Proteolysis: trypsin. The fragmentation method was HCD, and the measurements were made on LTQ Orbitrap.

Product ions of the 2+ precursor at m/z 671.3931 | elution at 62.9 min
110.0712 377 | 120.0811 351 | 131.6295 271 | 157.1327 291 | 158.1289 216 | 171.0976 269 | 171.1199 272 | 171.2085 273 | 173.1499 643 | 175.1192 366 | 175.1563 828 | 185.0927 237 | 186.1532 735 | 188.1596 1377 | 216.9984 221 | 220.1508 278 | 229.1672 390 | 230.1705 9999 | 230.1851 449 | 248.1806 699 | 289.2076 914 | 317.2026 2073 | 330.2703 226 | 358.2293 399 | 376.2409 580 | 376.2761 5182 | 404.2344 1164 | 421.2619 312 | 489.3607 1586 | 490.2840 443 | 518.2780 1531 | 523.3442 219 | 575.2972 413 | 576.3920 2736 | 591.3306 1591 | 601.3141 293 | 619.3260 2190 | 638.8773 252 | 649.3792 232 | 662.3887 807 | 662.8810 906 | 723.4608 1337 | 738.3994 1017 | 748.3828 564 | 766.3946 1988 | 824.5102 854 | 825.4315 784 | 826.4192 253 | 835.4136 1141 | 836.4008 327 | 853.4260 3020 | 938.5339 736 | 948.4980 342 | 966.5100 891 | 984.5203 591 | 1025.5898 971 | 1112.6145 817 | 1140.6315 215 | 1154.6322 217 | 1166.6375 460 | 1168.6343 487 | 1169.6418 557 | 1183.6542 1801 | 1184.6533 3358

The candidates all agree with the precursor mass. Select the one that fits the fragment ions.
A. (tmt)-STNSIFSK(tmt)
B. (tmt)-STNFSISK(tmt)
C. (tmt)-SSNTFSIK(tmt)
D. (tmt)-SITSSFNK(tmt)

C
Per candidate, the matched b and y ions number 6 for A, 6 for B, 13 for C and 4 for D.

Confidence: almost certain, 99%
Ions assigned:
ion	m/z
y1	376.2761
y2	489.3607
y3	576.3920
y4	723.4608
y5	824.5102
y7	1025.5898
b1	317.2026
b2	404.2344
b3	518.2780
b4	619.3260
b5	766.3946
b6	853.4260
b7	966.5100
b4-H2O	601.3141
b5-H2O	748.3828
b6-H2O	835.4136
b6-NH3	836.4008
b7-H2O	948.4980
a1	289.2076
a2	376.2409
a3	490.2840
a4	591.3306
a5	738.3994
a6	825.4315
prec-H2O²⁺	662.3887
prec-NH3²⁺	662.8810
Imm-F	120.0811
intact tag	230.1705